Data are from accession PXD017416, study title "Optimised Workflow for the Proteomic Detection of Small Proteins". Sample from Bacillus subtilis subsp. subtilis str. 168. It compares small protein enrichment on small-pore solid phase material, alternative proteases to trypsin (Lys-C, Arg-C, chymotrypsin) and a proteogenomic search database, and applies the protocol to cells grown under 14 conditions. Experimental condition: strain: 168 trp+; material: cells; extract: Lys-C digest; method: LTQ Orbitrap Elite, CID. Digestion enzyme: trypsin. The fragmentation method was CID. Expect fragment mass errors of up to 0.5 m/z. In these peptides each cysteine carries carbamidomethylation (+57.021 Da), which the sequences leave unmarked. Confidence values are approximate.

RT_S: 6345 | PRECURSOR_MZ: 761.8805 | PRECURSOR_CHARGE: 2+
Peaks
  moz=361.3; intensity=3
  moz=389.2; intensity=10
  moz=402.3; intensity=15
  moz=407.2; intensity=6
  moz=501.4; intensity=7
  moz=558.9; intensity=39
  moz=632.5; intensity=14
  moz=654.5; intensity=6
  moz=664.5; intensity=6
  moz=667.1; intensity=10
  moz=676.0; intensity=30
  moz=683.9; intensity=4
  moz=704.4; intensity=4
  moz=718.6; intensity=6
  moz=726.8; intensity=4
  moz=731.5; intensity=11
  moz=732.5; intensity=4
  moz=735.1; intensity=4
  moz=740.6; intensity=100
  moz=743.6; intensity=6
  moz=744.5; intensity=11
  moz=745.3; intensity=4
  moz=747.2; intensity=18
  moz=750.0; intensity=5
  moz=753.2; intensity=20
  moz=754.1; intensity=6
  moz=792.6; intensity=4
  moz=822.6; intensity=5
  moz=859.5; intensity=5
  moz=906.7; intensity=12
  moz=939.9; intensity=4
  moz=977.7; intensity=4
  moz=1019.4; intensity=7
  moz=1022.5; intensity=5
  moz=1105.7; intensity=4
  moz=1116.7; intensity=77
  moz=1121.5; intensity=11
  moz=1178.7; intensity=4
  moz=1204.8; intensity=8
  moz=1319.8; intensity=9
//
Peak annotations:
y_4 402.3
y_5 +V 501.4
y_6 +Y 664.5
y_7 +Q 792.6
y_8 +N 906.7
y_10 +PL 1116.7
y_10++ 558.9
y_11++ +F 632.5
y_12++ +S 676.0
b_3 +[Carbamyl]-ESF 407.2
b_6 +PLN 731.5
b_7 +Q 859.5
b_8 +Y 1022.5
b_9 +V 1121.5
b_10 +G 1178.7
y_12-H2O++ 667.1
b_3-H2O 389.2
precursor-H2O++ 753.2
b_6 iso1 732.5
Best candidate: [Carbamyl]-ESFPLNQYVGPTK (0.85)
Mods: carbamylation on the N-terminus | Calculated mass: 1521.7464 Da | Error: +0.1 ppm | Share of listed intensity explained: 57% | Bond coverage: 9 of 12 | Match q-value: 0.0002 | Protein: Pyridoxine kinase (pdxK, P39610) | Protein positions: 249-261 | Taxon: Bacillus subtilis | Order taken from the database: P4-L5, P11-K13